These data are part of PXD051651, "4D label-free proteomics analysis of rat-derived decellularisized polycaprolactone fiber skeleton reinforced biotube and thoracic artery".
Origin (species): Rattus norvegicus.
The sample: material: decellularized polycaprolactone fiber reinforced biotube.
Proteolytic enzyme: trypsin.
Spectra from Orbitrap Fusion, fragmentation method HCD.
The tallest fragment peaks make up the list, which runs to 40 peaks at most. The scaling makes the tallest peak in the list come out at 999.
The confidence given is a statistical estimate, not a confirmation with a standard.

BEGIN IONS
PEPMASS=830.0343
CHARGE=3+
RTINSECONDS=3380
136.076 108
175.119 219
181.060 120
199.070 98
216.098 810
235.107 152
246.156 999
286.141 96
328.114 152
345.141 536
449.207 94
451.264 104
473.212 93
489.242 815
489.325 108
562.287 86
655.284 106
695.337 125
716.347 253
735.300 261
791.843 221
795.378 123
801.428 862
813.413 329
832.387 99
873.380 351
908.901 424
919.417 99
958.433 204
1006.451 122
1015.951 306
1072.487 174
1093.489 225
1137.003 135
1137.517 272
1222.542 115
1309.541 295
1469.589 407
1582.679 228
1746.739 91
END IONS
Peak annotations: 175.119 [y1], 451.264 [y3], 695.337 [y5], 832.387 [y6], 919.417 [y7], 1006.451 [y8], 1093.489 [y9], 1222.542 [y10], 1309.541 [y11], 655.284 [y11++], 1469.589 [y12], 735.300 [y12++], 1582.679 [y13], 791.843 [y13++], 873.380 [y14++], 908.901 [y15++], 958.433 [y16++], 1015.951 [y17++], 1072.487 [y18++], 1137.003 [y19++], 216.098 [b2], 345.141 [b3], 199.070 [b2-NH3], 328.114 [b3-NH3], 235.107 [int(AY)], 286.141 [int(DVA)], 136.076 [imm(Y)]
Proposed sequence: SQEIDVAYIC[+57.0215]SESSSHEDYIR
Reliability: 0.99
Modifications: carbamidomethylation on C10 | Chemical formula: C104H158N28O41S | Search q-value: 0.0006 | Source protein: Biliverdin reductase A (Blvra, P46844) | Location: 64-84 | Stretches of unproven order: S1-Q2, E17-D18, Y19-I20